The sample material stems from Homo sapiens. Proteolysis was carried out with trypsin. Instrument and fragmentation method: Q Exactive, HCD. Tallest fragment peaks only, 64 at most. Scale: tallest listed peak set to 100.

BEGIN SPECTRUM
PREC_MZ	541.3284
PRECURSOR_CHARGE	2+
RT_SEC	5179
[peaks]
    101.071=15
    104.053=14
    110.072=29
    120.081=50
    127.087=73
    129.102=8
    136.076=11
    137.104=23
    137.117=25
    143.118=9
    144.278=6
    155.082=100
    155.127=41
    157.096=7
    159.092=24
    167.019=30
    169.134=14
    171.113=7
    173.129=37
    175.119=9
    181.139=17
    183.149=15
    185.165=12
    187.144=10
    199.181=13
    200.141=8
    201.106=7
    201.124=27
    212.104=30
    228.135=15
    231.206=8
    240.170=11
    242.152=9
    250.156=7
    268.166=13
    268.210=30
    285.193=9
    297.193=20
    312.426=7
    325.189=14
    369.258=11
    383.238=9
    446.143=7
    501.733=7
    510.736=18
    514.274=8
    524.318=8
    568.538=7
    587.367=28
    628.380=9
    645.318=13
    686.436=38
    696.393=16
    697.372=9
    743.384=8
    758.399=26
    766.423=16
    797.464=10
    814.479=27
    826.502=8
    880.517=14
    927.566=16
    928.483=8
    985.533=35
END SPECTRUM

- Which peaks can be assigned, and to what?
  y_1 +K(+8) 155.13; y_2 +I 268.21; y_3 +T 369.26; y_5 +AF 587.37; y_6 +V 686.44; y_7 +Q 814.48; y_8 +L 927.57; b_2 +GP 155.08; b_3 +L 268.17; y_1-18 137.12; y_7-17 797.46; b_3-18 250.16; a_2 127.09; a_3 240.17; immonium Q 101.07; immonium F 120.08

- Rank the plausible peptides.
    GPLQVAFTIK(+8), secure, 99%

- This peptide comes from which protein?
  NADPH:adrenodoxin oxidoreductase, mitochondrial (FDXR, P22570), residues 230 to 239.

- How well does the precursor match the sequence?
  We calculate m/z 541.3284, so the error is 0.0 ppm.